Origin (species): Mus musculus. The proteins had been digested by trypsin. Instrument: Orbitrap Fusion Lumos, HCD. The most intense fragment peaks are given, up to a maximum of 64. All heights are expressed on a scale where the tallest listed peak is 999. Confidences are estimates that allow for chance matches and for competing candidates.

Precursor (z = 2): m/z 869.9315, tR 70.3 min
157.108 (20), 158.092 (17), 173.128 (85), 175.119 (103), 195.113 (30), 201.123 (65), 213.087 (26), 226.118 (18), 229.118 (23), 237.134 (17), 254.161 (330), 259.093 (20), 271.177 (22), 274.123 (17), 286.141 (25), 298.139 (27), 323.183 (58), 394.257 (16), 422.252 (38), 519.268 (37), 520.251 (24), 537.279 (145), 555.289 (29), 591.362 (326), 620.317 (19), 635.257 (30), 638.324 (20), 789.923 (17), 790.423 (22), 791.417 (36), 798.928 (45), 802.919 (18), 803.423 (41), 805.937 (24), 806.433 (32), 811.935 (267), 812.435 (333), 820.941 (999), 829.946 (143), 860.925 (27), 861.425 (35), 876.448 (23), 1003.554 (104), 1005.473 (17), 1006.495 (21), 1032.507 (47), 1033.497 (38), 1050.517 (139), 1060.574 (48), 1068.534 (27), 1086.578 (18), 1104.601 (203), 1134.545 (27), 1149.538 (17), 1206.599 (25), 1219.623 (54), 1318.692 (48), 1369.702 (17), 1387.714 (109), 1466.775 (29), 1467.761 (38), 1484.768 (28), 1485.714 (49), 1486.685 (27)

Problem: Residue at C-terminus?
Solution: Arginine, i.e. R.

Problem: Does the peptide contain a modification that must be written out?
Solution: Affirmative: phosphorylation on S3.

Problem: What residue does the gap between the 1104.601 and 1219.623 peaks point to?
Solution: The difference is 115.022, which corresponds to aspartate (D), residue mass 115.027.

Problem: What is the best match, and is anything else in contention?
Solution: RPS(ph)VDTPVTDVGFLR [very strong, 99%]

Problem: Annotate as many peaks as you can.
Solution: 175.119 = y1 +R | 591.362 = y5 | 1003.554 = y9 | 1104.601 = y10 +T | 1219.623 = y11 +D | 1318.692 = y12 +V | 1485.714 = y13 +S(ph) | 254.161 = b2 +RP | 635.257 = b5 +S(ph)VD | 157.108 = y1-H2O | 158.092 = y1-NH3 | 271.177 = y2-NH3 | 790.423 = y7-NH3 | 1086.578 = y10-H2O | 1387.714 = y13-H3PO4 | 1484.768 = y14-H3PO4 | 237.134 = b2-NH3 | 323.183 = b3-H3PO4 | 422.252 = b4-H3PO4 | 537.279 = b5-H3PO4 | 638.324 = b6-H3PO4 | 1050.517 = b10-H3PO4 | 1206.599 = b12-H3PO4 | 1466.775 = b14-H3PO4 | 820.941 = parent-H3PO4++ | 860.925 = parent-H2O++ | 861.425 = parent-NH3++ | 173.128 = int. VT-CO | 201.123 = int. VT

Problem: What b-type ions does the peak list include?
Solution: b2 and b5.

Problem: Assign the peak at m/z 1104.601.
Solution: Ion: y10. m/z: 1104.601. Corresponds to the last 10 residues (TPVTDVGFLR), charge 1+.

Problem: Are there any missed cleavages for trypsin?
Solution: No missed sites.